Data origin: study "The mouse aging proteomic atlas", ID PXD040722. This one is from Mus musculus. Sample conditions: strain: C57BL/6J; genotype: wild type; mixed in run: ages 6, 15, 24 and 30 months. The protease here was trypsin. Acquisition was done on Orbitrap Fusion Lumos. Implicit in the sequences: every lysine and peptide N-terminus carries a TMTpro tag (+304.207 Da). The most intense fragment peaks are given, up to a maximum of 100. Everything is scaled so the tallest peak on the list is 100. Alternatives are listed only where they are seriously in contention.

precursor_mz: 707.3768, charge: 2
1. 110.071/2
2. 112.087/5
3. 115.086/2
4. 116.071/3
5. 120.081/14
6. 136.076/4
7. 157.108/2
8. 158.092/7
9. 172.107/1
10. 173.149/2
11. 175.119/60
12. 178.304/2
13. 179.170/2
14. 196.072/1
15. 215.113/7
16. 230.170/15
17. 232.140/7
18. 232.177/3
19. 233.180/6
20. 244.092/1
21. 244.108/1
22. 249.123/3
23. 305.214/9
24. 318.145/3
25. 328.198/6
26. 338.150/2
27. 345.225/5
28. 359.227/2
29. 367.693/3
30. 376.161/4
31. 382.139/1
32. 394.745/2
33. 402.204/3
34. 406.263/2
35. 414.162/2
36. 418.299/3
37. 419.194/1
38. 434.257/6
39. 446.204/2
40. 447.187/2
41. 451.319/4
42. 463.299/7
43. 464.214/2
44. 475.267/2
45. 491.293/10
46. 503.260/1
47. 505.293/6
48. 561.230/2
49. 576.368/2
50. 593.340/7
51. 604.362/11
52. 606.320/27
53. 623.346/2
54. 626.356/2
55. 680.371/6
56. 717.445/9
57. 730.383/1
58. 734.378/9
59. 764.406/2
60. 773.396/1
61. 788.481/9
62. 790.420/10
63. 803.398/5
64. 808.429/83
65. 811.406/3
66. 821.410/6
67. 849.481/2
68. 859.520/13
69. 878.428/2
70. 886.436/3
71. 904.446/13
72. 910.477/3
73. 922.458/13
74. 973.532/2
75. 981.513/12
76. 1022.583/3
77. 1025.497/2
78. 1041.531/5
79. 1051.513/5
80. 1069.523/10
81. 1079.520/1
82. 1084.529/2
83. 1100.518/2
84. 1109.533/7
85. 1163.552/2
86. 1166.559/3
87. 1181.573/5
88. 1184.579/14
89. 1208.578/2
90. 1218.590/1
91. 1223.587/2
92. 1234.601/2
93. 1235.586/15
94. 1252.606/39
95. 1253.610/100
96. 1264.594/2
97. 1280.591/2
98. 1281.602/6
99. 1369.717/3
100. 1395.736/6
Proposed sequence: WDQSTFIGR, probability 65% or WDQSTFLGR, probability 35%
Explained peaks (top candidate): 175.119 y1+ +R, 232.140 y2+ +G, 345.225 y3+ +I, 593.340 y5+ +TF, 680.371 y6+ +S, 808.429 y7+ +Q, 491.293 b1+ +W, 606.320 b2+ +D, 734.378 b3+ +Q, 821.410 b4+ +S, 922.458 b5+ +T, 1069.523 b6+ +F, 157.108 y1-H2O+, 158.092 y1-NH3+, 215.113 y2-NH3+, 328.198 y3-NH3+, 475.267 y4-NH3+, 790.420 y7-H2O+, 803.398 b4-H2O+, 904.446 b5-H2O+, 1051.513 b6-H2O+, 463.299 a1+, 1041.531 a6+, 244.092 DQ internal, 249.123 TF internal, 464.214 QSTF internal, 112.087 R-NH3 immonium, 120.081 F immonium, 305.214 cleaved tag